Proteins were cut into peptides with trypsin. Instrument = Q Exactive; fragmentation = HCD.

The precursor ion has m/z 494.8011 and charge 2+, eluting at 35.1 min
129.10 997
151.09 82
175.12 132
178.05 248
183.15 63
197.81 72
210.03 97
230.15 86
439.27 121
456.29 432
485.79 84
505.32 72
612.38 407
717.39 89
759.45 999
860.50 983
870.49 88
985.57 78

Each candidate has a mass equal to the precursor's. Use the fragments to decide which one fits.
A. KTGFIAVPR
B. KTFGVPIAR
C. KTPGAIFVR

Answer: B

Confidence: 99%
Interpreted peaks:
y1+	175.12
y4+	456.29
y6+	612.38
y7+	759.45
y8+	860.50
b2+	230.15
y4-NH3+	439.27
p-H2O++	485.79